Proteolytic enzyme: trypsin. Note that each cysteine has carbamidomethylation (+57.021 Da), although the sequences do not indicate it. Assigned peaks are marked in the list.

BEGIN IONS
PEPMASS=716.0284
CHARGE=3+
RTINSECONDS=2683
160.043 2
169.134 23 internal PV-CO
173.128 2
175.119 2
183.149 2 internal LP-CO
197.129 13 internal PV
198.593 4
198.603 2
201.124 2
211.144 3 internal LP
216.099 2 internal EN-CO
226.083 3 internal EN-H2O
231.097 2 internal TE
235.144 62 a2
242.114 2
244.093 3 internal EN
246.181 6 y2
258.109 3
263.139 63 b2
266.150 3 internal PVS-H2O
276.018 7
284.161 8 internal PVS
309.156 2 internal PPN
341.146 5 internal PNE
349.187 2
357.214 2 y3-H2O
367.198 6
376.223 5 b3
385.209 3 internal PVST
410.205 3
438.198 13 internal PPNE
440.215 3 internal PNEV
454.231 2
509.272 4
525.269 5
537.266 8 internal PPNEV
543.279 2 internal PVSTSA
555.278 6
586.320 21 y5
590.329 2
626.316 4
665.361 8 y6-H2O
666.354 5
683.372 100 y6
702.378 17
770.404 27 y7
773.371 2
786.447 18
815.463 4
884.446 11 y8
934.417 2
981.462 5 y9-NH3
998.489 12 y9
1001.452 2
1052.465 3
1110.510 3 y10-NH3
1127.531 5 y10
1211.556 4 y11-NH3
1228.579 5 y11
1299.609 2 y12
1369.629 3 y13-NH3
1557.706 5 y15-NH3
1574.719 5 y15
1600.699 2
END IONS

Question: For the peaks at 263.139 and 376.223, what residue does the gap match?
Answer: Gap: 113.084 | Match: leucine or isoleucine (L/I) | Residue mass: 113.084

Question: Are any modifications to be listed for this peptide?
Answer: No, there is none to report.

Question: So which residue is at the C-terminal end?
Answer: Lysine, written K.

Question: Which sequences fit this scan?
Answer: VYLPVSTSATENNSPPNEVK (prob. 0.99)

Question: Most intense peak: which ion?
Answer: m/z 683.372 is labelled y6, which refers to the last 6 residues (PPNEVK), charge 1+.

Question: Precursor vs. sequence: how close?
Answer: The deviation from the calculated m/z of 716.0269 is +2.0 ppm.

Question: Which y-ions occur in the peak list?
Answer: y2, y5, y6, y7, y8, y9, y10, y11, y12 and y15.